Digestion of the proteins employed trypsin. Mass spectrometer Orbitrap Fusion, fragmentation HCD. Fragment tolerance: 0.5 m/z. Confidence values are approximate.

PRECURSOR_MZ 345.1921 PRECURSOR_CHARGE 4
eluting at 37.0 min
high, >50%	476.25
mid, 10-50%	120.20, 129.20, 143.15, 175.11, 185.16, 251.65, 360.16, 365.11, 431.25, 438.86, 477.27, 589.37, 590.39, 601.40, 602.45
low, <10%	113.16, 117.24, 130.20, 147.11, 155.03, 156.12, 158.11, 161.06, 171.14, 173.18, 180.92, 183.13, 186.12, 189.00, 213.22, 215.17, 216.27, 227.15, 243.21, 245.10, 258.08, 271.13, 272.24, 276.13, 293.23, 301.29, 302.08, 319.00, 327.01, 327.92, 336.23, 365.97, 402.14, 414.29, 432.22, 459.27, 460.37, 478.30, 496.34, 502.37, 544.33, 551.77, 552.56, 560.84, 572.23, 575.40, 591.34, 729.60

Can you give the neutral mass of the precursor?
The value is 1376.739 Da, the product of (m/z − 1.00728) and 4.

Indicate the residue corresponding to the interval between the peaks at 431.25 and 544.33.
Between the peaks lies a gap of 113.08, matching leucine or isoleucine (L/I), for which the residue mass is 113.08.

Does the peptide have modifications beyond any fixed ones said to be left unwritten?
No modifications to list.

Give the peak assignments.
| m/z | ion |
|---|---|
| 120.20 | F immonium |
| 158.11 | y1-NH3 |
| 175.11 | y1 |
| 251.65 | b5²⁺ |
| 258.08 | b3 |
| 301.29 | y6²⁺ |
| 360.16 | y3 |
| 365.11 | y7²⁺ |
| 414.29 | y4-NH3 |
| 431.25 | y4 |
| 432.22 | y4+i |
| 438.86 | y8²⁺ |
| 496.34 | y9²⁺ |
| 544.33 | y5 |
| 560.84 | y10²⁺ |
| 601.40 | y6 |

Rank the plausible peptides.
SGIEDFKGLAGKR
Chance of being right: 99%

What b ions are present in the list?
b3 and b5.